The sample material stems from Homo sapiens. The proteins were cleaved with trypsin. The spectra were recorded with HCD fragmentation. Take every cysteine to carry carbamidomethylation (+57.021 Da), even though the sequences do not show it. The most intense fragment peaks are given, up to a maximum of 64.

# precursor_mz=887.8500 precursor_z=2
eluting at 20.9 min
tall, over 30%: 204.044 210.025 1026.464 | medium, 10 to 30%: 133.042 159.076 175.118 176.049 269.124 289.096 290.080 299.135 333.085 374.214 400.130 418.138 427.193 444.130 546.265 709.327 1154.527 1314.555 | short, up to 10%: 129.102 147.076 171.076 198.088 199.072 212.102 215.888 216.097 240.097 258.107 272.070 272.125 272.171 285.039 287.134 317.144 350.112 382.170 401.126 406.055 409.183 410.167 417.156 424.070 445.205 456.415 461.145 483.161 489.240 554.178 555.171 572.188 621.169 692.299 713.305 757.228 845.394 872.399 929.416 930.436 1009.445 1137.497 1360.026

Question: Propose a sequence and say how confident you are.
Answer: (+43.01)-CEQCQPGYYGDAQR
Match confidence: very strong

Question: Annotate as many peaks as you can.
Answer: 175.118 [y1], 374.214 [y3], 489.240 [y4], 546.265 [y5], 709.327 [y6], 872.399 [y7], 929.416 [y8], 1026.464 [y9], 1154.527 [y10], 1314.555 [y11], 204.044 [b1], 333.085 [b2], 461.145 [b3], 621.169 [b4], 692.299 [y6-NH3], 1009.445 [y9-NH3], 1137.497 [y10-NH3], 713.305 [y12-NH3 2+], 176.049 [a1], 240.097 [EQ-H2O internal], 258.107 [EQ internal], 289.096 [QC internal], 400.130 [EQC-H2O internal], 417.156 [QCQ internal], 418.138 [EQC internal], 133.042 [imm. C(cam)]